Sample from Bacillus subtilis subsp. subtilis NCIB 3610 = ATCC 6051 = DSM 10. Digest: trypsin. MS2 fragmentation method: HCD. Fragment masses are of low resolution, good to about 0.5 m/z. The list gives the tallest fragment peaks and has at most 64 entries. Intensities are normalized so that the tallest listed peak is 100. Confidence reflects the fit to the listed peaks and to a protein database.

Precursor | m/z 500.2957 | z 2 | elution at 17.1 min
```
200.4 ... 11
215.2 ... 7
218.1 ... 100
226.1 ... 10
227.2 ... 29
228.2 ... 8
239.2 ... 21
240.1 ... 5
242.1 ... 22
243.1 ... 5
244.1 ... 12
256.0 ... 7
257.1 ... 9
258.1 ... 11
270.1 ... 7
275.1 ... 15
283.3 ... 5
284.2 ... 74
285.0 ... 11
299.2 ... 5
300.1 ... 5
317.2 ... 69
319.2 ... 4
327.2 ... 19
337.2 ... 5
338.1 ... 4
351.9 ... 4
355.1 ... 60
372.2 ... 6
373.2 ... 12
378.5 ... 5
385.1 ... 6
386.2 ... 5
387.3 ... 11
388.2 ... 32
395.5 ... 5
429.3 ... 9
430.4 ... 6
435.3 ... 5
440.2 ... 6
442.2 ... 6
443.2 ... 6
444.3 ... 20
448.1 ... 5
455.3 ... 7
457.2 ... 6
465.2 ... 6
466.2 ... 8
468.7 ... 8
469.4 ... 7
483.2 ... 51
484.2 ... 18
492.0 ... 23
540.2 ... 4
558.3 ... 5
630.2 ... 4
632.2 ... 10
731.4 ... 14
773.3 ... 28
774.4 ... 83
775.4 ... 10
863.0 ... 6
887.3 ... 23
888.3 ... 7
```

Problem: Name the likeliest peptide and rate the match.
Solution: ILSEQGPKK
ID confidence: strong

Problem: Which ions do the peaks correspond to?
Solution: 227.2 = b2; 257.1 = y2-H2O; 258.1 = y2-NH3; 275.1 = y2; 355.1 = y3-NH3; 372.2 = y3; 387.3 = y7++; 429.3 = y4; 540.2 = y5-NH3; 773.3 = y7

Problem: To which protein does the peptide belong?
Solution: Uncharacterized HTH-type transcriptional regulator YpoP (ypoP, P54182), residues 44 to 52.